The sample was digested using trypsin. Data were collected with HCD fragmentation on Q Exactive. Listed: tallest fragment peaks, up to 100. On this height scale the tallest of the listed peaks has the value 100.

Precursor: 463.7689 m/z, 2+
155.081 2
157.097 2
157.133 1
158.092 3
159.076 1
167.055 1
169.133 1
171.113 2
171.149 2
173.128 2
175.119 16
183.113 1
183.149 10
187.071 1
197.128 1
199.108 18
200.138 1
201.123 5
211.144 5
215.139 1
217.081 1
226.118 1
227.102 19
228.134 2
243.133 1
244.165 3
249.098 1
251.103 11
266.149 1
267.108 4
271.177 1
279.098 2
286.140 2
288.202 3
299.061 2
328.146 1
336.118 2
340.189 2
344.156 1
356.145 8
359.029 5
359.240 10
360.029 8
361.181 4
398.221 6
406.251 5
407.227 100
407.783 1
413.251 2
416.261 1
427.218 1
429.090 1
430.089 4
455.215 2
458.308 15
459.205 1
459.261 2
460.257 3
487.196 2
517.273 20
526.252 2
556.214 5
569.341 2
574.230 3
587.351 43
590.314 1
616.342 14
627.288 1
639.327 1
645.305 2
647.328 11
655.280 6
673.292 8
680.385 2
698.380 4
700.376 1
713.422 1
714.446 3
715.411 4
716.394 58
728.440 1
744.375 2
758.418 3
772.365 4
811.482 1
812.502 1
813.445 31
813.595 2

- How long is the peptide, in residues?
  8 amino acid residues.

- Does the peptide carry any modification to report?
  No, none.

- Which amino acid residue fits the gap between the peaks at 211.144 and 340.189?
  The gap is 129.045, which matches glutamate (E), residue mass 129.043.

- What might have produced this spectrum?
  LPEEVAIR (99%)

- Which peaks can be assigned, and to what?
  y1-NH3+ at 158.092, int(VA) at 171.113, y1+ at 175.119, a2+ at 183.149, int(PE-CO) at 199.108, b2+ at 211.144, int(PE) at 227.102, y2-NH3+ at 271.177, y2+ at 288.202, b3+ at 340.189, int(PEE) at 356.145, y3+ at 359.240, y7-H2O++ at 398.221, y7++ at 407.227, int(PEEV) at 455.215, y4+ at 458.308, int(PEEVA) at 526.252, y5-H2O+ at 569.341, y5+ at 587.351, y6-H2O+ at 698.380, y6+ at 716.394, y7+ at 813.445

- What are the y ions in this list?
  y1, y2, y3, y4, y5, y6 and y7.

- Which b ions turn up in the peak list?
  b2 and b3.

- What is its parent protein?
  DNA ligase (ligA, O66880), residues 448 to 455.